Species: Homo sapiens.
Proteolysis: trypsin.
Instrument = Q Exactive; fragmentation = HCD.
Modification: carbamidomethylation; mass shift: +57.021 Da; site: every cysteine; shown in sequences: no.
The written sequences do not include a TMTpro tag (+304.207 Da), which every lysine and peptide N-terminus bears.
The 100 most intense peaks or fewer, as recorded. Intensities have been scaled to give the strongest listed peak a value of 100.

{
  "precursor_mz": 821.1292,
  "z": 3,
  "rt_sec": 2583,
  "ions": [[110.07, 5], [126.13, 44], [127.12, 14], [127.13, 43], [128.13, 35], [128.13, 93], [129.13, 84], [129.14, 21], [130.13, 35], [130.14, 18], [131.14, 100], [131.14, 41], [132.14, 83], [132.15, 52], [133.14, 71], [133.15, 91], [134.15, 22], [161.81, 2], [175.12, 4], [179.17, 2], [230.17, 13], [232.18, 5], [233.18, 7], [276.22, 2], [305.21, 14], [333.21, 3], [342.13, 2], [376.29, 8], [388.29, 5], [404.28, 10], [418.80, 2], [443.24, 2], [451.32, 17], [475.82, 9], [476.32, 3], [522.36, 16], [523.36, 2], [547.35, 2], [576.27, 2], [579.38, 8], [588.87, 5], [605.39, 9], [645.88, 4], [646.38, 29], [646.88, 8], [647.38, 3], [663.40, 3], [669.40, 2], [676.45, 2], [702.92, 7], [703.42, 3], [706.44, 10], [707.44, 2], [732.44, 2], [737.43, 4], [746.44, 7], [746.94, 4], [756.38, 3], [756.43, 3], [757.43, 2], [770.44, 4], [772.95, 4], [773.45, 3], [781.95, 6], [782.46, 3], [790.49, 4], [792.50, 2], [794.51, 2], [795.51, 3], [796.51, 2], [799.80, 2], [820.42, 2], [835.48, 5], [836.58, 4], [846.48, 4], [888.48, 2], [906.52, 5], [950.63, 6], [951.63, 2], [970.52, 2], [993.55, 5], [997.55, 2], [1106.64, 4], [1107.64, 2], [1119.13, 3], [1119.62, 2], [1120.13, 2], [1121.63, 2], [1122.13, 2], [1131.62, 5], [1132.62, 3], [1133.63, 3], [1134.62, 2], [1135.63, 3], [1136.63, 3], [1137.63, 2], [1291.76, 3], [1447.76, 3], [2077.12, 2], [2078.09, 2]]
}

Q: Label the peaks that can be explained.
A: y1 +K = 451.32; y2 +A = 522.36; y3 +M[Oxidation] = 669.40; y4 +T = 770.44; y6 +AE = 970.52; y11^2 = 756.38; b1 +V = 404.28; b2 +K = 836.58; b2^2 = 418.80; b3 +N = 950.63; b3^2 = 475.82; b5^2 +PE = 588.87; b6 +D = 1291.76; b6^2 = 646.38; b7^2 +L = 702.92; b8^2 +S = 746.44; b9^2 +A = 781.95; b10^2 +E = 846.48; y3-64 = 605.39; y4-64 = 706.44; y5-64 = 835.48; y6-64 = 906.52; y7-64 = 993.55; y8-64 = 1106.64; y11-64 = 1447.76; b8-18^2 = 737.43; b9-18^2 = 772.95; a1 = 376.29; p-64^3 = 799.80; int(PED) = 342.13; int(KN) = 547.35; int(KNPE) = 773.45; whole tag = 305.21; reporter ion = 126.13; reporter ion = 127.12; reporter ion = 127.13; reporter ion = 128.13; reporter ion = 128.13; reporter ion = 129.13; reporter ion = 129.14; reporter ion = 130.13; reporter ion = 130.14; reporter ion = 131.14; reporter ion = 131.14; reporter ion = 132.14; reporter ion = 132.15; reporter ion = 133.14; reporter ion = 133.15; reporter ion = 134.15; b3^2+i = 476.32; y2+i = 523.36; b6^2+i = 646.88; b6^2+2i = 647.38; b7^2+i = 703.42; y4-64+i = 707.44; b8^2+i = 746.94; b9^2+i = 782.46; b3+i = 951.63; y8-64+i = 1107.64

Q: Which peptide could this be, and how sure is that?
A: VKNPEDLSAETM[Oxidation]AK [firm, 99%]

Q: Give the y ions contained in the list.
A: y1, y2, y3, y4, y6 and y11.

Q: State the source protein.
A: Protein phosphatase methylesterase 1 (PPME1, Q9Y570), residues 120 to 133.

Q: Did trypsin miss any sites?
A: 1, located after K2.

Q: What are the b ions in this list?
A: b1, b2, b3, b5, b6, b7, b8, b9 and b10.